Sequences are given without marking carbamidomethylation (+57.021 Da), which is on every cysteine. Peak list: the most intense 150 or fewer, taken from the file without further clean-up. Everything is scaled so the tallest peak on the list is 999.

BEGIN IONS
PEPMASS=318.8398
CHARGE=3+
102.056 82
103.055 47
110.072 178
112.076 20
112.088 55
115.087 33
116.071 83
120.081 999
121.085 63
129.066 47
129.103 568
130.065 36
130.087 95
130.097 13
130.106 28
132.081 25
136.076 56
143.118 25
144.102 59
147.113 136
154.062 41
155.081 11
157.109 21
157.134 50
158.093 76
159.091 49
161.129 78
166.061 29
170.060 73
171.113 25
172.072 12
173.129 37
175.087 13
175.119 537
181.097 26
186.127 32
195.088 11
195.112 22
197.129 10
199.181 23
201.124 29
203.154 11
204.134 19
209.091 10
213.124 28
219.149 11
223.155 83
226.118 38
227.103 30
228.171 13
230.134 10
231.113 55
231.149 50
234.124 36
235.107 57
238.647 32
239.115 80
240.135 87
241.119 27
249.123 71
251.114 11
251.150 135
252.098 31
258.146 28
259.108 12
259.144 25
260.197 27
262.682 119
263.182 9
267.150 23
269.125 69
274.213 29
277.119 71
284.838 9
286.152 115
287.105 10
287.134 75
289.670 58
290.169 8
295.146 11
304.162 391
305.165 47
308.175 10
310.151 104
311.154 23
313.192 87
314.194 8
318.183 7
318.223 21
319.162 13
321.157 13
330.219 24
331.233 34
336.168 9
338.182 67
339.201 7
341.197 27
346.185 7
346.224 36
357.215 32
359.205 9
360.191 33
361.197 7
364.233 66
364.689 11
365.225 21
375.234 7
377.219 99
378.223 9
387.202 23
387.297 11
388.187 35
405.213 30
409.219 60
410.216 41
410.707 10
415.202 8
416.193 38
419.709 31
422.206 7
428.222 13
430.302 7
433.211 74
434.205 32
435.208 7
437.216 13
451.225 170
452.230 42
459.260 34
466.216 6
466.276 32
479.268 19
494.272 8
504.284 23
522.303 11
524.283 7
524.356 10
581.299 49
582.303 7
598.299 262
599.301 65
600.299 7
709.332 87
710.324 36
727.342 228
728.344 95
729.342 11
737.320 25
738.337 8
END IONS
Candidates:
1) VKEFFER (prob. 99%)
Modifications: none; Protein: Short chain dehydrogenase/reductase (NCU07904, Q7SA13); Location: 206-212; Species: Neurospora crassa
Labelled peaks:
* 102.056 = imm E
* 112.088 = imm R-17
* 120.081 = imm F
* 121.085 = imm F isotope
* 157.109 = y1-18
* 158.093 = y1-17
* 175.119 = y1
* 226.118 = y3^2
* 228.171 = b2
* 240.135 = int. KE-18
* 249.123 = int. EF-28
* 258.146 = int. KE
* 259.108 = int. EF-18
* 267.150 = int. FF-28
* 277.119 = int. EF
* 286.152 = y2-18
* 287.134 = y2-17
* 295.146 = int. FF
* 304.162 = y2
* 305.165 = y2 isotope
* 339.201 = b3-18
* 357.215 = b3
* 387.202 = int. KEF-18
* 405.213 = int. KEF
* 419.709 = y6-17^2
* 428.222 = y6^2
* 434.205 = y3-17
* 435.208 = y3-17 isotope
* 504.284 = b4
* 598.299 = y4
* 599.301 = y4 isotope
* 600.299 = y4 2nd isotope
* 709.332 = y5-18
* 727.342 = y5
* 728.344 = y5 isotope
* 729.342 = y5 2nd isotope

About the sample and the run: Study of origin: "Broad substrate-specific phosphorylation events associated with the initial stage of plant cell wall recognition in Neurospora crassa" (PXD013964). Species: Neurospora crassa. Peptides were generated by digestion with trypsin. The instrument in this experiment was Q Exactive.